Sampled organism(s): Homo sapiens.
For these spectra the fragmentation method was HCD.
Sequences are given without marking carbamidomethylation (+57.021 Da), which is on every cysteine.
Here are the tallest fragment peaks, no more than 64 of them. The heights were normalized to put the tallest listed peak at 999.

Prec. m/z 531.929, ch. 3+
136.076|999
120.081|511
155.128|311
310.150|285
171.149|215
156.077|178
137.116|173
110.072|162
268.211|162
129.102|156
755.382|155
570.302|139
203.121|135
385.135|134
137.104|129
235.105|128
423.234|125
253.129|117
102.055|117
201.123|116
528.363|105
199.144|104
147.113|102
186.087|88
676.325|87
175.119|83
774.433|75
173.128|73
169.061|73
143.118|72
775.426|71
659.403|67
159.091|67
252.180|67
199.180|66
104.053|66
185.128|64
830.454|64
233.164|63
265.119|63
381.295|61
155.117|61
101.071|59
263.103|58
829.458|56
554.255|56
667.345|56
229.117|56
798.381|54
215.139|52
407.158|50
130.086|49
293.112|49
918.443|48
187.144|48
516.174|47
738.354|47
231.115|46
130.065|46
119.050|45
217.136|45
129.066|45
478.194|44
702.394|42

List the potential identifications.
VVYENAYGQFIGPH
Match probability: 99%

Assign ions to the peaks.
101.071 is imm. Q | 102.055 is imm. E | 110.072 is imm. H | 120.081 is imm. F | 136.076 is imm. Y | 156.077 is y1 | 171.149 is a2 | 186.087 is internal NA | 199.144 is b2 | 235.105 is internal AY | 253.129 is y2 | 265.119 is internal YE-CO | 293.112 is internal YE | 310.150 is y3 | 407.158 is internal YEN | 423.234 is y4 | 478.194 is internal YENA | 570.302 is y5 | 676.325 is b6 | 738.354 is y7-NH3 | 755.382 is y7 | 918.443 is y8

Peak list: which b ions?
b2 and b6.

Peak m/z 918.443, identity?
The signal at m/z 918.443 corresponds to y8, namely the last 8 residues (YGQFIGPH), charge 1+.

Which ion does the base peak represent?
The annotation at m/z 136.076 is imm. Y, which stands for the immonium ion of tyrosine.